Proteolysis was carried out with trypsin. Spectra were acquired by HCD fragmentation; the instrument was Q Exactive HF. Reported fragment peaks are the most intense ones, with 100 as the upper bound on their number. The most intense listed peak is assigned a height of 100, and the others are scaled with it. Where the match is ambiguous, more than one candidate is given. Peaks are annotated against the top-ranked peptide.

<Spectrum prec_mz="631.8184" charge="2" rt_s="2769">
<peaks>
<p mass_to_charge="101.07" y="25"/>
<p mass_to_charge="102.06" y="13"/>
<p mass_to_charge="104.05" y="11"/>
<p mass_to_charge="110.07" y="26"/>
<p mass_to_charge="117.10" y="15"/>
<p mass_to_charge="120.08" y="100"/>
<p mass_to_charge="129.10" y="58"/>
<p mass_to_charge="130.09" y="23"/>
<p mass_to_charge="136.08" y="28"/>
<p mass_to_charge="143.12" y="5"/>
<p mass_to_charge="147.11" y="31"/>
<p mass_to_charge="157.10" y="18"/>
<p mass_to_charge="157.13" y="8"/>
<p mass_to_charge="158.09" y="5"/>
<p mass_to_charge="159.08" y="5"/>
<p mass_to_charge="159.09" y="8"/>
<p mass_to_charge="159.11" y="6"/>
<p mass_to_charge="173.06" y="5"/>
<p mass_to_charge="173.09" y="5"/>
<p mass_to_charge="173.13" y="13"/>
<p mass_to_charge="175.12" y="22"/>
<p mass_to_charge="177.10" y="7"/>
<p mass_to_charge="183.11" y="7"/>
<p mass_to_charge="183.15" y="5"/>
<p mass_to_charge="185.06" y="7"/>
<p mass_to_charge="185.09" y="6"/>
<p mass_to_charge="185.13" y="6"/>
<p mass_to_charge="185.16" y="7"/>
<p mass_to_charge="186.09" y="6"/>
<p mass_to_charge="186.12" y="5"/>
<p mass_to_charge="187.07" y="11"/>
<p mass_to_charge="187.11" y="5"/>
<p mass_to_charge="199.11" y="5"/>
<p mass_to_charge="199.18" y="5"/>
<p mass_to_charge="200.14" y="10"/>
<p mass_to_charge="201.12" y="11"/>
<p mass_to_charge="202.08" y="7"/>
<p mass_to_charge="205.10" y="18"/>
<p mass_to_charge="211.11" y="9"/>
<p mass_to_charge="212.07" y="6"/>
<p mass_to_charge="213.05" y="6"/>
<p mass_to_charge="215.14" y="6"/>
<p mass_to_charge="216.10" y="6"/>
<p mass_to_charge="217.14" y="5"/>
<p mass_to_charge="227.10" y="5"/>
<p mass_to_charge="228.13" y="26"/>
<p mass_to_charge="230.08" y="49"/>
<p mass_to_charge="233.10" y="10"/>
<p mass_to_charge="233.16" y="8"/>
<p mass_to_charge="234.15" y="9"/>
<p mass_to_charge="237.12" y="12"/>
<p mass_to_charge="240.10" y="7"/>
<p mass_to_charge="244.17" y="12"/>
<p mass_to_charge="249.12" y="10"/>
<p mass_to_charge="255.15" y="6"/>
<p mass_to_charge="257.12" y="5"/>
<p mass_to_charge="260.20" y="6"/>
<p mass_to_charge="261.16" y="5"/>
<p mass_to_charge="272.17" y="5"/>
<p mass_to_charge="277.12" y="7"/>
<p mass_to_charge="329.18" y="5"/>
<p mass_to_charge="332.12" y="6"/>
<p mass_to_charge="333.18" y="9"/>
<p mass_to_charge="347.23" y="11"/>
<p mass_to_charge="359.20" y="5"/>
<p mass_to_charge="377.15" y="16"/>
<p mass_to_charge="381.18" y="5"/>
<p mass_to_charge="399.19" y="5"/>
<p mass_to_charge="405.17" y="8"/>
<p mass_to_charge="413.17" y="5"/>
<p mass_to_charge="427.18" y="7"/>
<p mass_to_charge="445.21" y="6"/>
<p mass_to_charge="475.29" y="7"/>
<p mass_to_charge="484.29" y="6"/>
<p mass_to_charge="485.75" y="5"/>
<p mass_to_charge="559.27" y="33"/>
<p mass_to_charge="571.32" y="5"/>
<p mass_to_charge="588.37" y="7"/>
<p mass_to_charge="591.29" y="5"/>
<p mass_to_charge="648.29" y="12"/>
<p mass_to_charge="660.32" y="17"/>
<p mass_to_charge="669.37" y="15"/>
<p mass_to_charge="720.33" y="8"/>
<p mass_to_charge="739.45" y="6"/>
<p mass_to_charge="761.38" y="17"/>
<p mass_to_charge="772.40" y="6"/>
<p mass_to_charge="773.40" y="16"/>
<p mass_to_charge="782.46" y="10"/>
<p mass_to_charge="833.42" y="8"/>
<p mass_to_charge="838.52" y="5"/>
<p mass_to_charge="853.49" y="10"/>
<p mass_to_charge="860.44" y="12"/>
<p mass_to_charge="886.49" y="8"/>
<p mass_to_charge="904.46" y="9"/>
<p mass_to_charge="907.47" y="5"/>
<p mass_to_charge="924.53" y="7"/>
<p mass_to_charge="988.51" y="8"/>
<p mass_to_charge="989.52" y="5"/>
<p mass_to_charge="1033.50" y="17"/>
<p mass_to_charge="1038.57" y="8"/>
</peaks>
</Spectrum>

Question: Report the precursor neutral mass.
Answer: Mass (neutral) 1261.622 Da, computed as (m/z − 1.00728) × 2.

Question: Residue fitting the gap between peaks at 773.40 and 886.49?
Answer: The residue mass of leucine or isoleucine (L/I) is 113.08, which matches the gap of 113.09.

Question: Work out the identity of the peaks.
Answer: 147.11 = y1, 333.18 = y3, 559.27 = y5, 660.32 = y6, 773.40 = y7, 886.49 = y8, 230.08 = b2, 377.15 = b3, 129.10 = y1-H2O, 130.09 = y1-NH3, 212.07 = b2-H2O, 213.05 = b2-NH3, 202.08 = a2, 413.17 = int PEGE, 102.06 = imm. E, 120.08 = imm. F

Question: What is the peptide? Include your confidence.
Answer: {"DNFLLTPEGEK": "secure"}

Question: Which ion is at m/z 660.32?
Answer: For m/z 660.32, the assignment is y6: the last 6 residues (TPEGEK), charge 1+.

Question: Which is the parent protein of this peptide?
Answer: Tyrosine--tRNA ligase (TyrRS, Q9VV60), residues 504 to 514.

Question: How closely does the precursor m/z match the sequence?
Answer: Error +2.5 ppm vs. calculated m/z 631.8168.